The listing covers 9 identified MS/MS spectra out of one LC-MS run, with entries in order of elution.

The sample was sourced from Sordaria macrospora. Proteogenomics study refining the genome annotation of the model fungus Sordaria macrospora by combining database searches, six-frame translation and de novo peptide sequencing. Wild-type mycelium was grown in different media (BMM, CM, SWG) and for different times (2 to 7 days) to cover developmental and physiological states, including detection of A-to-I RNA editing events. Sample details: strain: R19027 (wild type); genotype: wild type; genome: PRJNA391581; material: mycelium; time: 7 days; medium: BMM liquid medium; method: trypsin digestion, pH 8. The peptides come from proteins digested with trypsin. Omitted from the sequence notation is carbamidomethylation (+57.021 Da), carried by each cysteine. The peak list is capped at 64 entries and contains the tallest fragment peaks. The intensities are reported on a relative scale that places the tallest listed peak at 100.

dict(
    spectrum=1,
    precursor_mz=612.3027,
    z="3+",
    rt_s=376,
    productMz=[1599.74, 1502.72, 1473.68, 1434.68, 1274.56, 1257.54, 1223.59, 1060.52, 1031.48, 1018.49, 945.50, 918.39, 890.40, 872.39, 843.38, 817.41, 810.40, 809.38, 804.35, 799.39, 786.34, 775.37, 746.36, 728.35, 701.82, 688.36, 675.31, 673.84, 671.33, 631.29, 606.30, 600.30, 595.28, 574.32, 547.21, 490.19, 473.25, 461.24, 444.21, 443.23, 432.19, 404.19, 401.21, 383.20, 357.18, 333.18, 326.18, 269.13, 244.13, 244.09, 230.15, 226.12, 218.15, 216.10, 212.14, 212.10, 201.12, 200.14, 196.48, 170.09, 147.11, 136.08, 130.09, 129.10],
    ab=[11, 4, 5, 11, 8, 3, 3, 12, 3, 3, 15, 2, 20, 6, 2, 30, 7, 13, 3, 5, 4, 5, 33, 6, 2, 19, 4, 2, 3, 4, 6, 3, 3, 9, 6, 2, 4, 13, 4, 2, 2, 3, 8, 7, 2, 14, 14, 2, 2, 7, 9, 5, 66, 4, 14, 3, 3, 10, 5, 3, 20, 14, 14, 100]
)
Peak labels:
ion	m/z
y1-H2O+	129.10
y2+	218.15
y13++	746.36
y7+	817.41
b9+	890.40
y1+	147.11
y6+	688.36
y8+	945.50
int TK-H2O	212.14
y1-NH3+	130.09
y3+	333.18
immonium Y	136.08
b4-H2O+	326.18
b15++	809.38
y4+	461.24
y9+	1060.52
y12+	1434.68
b15-H2O+	1599.74
y2-H2O+	200.14
int TK	230.15
y5+	574.32
b5+	401.21
y14++	810.40
int EN	244.09
b5-H2O+	383.20
b9-H2O+	872.39
prec-H2O+++	606.30
b8+	775.37
y13-H2O+	1473.68
y7-H2O+	799.39
b12++	631.29
b3+	216.10
y8++	473.25
y4-NH3+	444.21
b14+	1502.72
y2-NH3+	201.12
y10+	1223.59
b7-NH3+	595.28
int PN	212.10
y6-NH3+	671.33
b10+	1018.49
int GPN	269.13
y4-H2O+	443.23
int DK	244.13
int PNYD	490.19
int GPNY	432.19
Call: GGTKGPNYDKENIQDAK
P(correct): 0.99

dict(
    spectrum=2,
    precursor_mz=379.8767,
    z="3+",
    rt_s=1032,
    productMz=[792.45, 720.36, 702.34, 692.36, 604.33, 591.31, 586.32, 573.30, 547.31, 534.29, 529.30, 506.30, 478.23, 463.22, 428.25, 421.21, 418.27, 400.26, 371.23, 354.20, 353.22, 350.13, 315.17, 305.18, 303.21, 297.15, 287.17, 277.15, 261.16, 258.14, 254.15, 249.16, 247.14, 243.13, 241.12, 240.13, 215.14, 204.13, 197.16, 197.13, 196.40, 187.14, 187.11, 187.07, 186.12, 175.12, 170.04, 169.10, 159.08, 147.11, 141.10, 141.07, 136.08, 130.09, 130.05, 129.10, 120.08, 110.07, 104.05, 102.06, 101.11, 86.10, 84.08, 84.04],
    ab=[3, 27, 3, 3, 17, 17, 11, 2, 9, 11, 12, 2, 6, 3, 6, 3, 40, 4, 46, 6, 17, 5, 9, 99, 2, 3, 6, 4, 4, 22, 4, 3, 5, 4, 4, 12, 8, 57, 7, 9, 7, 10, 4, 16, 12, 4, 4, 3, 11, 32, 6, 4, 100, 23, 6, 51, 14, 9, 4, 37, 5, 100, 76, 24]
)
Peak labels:
ion	m/z
immonium Y	136.08
immonium L/I	86.10
y3+	305.18
immonium K-NH3	84.08
y2+	204.13
y1-H2O+	129.10
b3+	371.23
y4+	418.27
immonium E	102.06
y1+	147.11
b6+	720.36
immonium E-H2O	84.04
y1-NH3+	130.09
b2+	258.14
y6+	604.33
b3-H2O+	353.22
b5+	591.31
int GE	187.07
y2-H2O+	186.12
b2-H2O+	240.13
y5-H2O+	529.30
y6-H2O+	586.32
int TG	159.08
b4+	534.29
int IT-CO	187.14
int IT-H2O	197.13
y5+	547.31
int IT	215.14
y3-H2O+	287.17
b3-NH3+	354.20
a1+	101.11
int YGE	350.13
y2-NH3+	187.11
int EL	243.13
y4-H2O+	400.26
int TG-H2O	141.07
b2-NH3+	241.12
int LY	277.15
int LY-CO	249.16
int ELYG	463.22
b6-H2O+	702.34
a6+	692.36
a4+	506.30
b5-H2O+	573.30
Call: KELYGEITGK
P(correct): 0.99

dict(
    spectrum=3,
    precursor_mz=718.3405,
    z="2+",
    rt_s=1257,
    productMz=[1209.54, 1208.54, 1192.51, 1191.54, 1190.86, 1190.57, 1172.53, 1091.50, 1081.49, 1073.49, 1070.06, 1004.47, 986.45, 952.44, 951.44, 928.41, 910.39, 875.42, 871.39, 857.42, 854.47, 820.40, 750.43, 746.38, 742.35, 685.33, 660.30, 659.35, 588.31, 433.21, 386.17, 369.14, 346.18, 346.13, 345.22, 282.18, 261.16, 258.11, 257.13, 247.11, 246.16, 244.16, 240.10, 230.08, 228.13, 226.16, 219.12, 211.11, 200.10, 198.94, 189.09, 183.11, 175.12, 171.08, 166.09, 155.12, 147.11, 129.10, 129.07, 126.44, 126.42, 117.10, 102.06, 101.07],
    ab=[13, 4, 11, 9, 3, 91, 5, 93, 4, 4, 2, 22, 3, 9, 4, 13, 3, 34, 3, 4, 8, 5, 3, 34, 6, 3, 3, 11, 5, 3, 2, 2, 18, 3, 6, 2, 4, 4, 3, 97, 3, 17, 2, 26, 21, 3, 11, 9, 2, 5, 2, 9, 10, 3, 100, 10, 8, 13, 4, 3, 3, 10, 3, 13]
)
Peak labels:
ion	m/z
b2+	228.13
y1-H2O+	129.10
immonium Q	101.07
b2-NH3+	211.11
y1+	147.11
y7+	820.40
y2+	261.16
y8+	951.44
y10+	1208.54
immonium E	102.06
Call: VQQEMTTDELNK
P(correct): 0.90

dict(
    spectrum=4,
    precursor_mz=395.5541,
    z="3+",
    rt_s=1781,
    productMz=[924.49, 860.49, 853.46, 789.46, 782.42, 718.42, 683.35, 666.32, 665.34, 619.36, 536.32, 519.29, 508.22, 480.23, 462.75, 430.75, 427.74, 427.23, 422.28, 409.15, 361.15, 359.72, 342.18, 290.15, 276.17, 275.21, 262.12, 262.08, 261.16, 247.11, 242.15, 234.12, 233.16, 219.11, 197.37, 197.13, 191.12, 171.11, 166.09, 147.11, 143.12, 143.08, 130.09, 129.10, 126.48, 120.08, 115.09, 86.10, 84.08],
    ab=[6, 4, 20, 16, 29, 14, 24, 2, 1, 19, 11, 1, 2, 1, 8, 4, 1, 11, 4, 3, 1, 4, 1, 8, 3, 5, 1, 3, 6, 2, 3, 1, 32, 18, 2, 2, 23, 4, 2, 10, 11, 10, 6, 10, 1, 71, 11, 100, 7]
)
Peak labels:
ion	m/z
immonium L/I	86.10
immonium F	120.08
a2+	233.16
y6+	782.42
y5+	683.35
int FA-CO	191.12
y7+	853.46
y5-CH4SO+	619.36
int FA	219.11
y7-CH4SO+	789.46
y6-CH4SO+	718.42
int AA-CO	115.09
y7++	427.23
int AV-CO	143.12
y4+	536.32
y1-H2O+	129.10
int AA	143.08
y1+	147.11
y8++	462.75
int FAA	290.15
immonium K-NH3	84.08
y8+	924.49
b2+	261.16
y1-NH3+	130.09
y2+	275.21
y8-CH4SO++	430.75
y3+	422.28
int AV	171.11
int FK	276.17
int M(+15.99)NF	409.15
int M(+15.99)N	262.08
int AAV	242.15
int VM(+15.99)	247.11
y5-NH3+	666.32
int VM(+15.99)NF	508.22
int NF	262.12
y4-NH3+	519.29
y5++	342.18
int VM(+15.99)N	361.15
int NF-CO	234.12
Call: IFAAVM(+15.99)NFKK
P(correct): 0.99

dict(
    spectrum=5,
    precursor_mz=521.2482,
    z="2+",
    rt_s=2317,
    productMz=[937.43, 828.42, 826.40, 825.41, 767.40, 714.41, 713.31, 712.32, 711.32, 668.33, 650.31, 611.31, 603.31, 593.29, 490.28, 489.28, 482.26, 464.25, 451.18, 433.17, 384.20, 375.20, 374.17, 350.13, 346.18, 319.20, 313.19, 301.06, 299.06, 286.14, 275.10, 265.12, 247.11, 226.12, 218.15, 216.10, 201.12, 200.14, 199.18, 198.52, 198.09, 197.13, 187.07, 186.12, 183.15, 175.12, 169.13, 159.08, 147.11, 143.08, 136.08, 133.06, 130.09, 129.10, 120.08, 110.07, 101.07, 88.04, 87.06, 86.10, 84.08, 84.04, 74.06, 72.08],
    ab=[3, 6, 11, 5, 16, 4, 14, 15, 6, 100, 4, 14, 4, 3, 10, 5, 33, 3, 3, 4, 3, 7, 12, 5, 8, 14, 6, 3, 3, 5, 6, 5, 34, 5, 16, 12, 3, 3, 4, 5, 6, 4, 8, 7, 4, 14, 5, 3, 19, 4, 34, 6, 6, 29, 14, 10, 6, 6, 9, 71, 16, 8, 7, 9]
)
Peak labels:
ion	m/z
y6+	668.33
a2+	247.11
immonium Y	136.08
y4+	482.26
y1-H2O+	129.10
y1+	147.11
y2+	218.15
immonium K-NH3	84.08
y7+	767.40
y3+	319.20
y5+	611.31
b3+	374.17
a3+	346.18
a1+	84.04
int GE	187.07
immonium T	74.06
y7-H2O++	375.20
y1-NH3+	130.09
immonium Q	101.07
b2+	275.10
int GEY	350.13
int VGE	286.14
int YT	265.12
y6-H2O+	650.31
int GE-CO	159.08
int GEYT	451.18
y2-H2O+	200.14
y2-NH3+	201.12
y5-H2O+	593.29
y4-H2O+	464.25
y7++	384.20
Call: (-17.03)-QYVGEYTAK
P(correct): 0.99

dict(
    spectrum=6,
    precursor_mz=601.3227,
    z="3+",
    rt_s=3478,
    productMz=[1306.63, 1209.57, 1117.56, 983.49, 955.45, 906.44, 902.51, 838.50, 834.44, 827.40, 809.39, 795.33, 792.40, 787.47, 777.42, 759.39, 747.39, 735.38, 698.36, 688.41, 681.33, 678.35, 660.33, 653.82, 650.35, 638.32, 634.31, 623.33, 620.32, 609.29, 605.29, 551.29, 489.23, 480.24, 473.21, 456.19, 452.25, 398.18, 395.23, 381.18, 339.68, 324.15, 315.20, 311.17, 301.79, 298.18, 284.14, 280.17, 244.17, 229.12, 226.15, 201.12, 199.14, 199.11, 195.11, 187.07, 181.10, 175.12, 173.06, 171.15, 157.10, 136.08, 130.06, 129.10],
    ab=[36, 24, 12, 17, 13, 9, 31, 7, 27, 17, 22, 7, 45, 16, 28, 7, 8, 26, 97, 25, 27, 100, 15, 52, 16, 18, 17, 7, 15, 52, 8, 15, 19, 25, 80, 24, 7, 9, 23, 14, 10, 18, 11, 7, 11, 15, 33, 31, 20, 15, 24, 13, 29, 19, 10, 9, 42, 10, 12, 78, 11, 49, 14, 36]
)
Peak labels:
ion	m/z
y6+	698.36
y4+	473.21
a2+	171.15
y12++	653.82
int PPEGVE	609.29
y12+	1306.63
int VPT-H2O	280.17
b2+	199.14
y6-NH3+	681.33
int PPEGV	480.24
y4-NH3+	456.19
y11+	1209.57
int PTVP	395.23
y7-H2O+	809.39
int PPE	324.15
y7+	827.40
y9+	983.49
int VPT	298.18
int PPEG	381.18
y2-NH3+	173.06
int PWN	398.18
y11++	605.29
int PKPWN	623.33
int EPKP	452.25
Call: VVPTVPPEGVEPKPWNG
P(correct): 0.90

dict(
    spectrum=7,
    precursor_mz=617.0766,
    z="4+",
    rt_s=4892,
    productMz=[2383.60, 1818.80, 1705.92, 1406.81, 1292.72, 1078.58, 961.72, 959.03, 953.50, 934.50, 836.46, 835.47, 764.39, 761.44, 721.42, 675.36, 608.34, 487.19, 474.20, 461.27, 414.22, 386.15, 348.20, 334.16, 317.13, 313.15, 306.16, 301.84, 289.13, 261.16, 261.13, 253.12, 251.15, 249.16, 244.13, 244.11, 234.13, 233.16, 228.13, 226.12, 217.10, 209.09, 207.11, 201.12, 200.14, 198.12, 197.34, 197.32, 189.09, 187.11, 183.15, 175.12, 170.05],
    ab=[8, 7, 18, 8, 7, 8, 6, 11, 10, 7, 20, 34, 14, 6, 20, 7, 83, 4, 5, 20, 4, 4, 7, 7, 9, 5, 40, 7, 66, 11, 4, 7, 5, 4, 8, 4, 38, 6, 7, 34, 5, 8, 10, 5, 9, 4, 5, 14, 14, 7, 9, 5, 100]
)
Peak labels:
ion	m/z
y5+	608.34
a2+	306.16
y7+	835.47
y4+	461.27
y6+	721.42
y14+	1705.92
y2+	261.16
y2-NH3+	244.13
y9+	1078.58
int PLH	348.20
b2+	334.16
y11+	1292.72
Call: WFSEPLHYLTLDKNIFSLNK
P(correct): 0.90

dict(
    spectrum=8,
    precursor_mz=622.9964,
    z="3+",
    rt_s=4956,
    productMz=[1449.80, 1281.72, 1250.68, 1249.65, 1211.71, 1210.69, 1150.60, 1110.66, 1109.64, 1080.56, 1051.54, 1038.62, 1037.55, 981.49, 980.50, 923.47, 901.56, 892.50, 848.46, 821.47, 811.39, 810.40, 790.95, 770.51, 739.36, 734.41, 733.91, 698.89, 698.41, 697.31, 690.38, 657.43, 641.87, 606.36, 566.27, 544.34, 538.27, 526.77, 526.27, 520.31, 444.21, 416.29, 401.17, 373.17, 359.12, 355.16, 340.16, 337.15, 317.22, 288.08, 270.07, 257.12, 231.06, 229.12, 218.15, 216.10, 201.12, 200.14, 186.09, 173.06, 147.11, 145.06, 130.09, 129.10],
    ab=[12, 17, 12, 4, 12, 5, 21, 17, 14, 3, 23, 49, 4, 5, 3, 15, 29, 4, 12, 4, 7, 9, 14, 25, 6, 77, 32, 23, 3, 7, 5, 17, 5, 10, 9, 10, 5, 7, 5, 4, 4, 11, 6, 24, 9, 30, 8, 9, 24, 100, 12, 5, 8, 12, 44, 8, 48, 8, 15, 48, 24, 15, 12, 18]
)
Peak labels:
ion	m/z
b3+	288.08
y9+	1038.62
b2+	173.06
y2-NH3+	201.12
y2+	218.15
y14++	733.91
y8+	901.56
y7+	770.51
a4+	373.17
y3+	317.22
y1+	147.11
y1-H2O+	129.10
y12+	1281.72
y6+	657.43
int AN	186.09
a2+	145.06
y10+	1109.64
int DI	229.12
y14-NH3+	1449.80
b3-H2O+	270.07
y1-NH3+	130.09
y4+	416.29
y5+	544.34
int DD	231.06
y2-H2O+	200.14
b4+	401.17
int ANA	257.12
y11+	1210.69
Call: GDDIANATAHMLLQVVAK
P(correct): 0.99

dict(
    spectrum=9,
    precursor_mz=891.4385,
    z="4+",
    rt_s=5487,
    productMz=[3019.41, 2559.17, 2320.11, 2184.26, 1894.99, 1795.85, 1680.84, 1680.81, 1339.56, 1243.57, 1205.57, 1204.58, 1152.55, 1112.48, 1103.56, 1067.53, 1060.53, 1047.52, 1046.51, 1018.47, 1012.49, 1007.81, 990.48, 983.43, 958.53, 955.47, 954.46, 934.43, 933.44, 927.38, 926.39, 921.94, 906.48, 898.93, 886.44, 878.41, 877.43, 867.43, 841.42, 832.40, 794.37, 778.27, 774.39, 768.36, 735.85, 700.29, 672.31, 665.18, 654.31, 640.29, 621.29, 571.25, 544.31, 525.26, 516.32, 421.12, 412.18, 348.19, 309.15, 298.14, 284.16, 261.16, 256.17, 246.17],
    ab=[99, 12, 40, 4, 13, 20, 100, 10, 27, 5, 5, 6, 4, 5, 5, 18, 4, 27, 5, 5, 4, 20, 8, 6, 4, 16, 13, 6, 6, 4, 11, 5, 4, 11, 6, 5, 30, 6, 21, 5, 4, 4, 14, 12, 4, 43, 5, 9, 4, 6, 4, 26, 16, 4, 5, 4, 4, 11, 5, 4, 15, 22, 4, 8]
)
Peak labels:
ion	m/z
y14+	1680.84
y26+	3019.41
int PPNFDE	700.29
y20+	2320.11
y18++	1047.52
int PPNFD	571.25
b2+	261.16
y15+	1795.85
y9+	1067.53
b5+	544.31
int SPV	284.16
y8+	954.46
y6+	768.36
b3+	348.19
y10+	1204.58
y7+	867.43
int PEANID	640.29
y14-NH3++	832.40
a5+	516.32
int PPN	309.15
int PEAN	412.18
int PEA	298.14
y9-H2O++	525.26
y12++	735.85
y5+	621.29
Call: FISPVPPNFDEPEANIDPIEHHLSVFMDEVK
P(correct): 0.90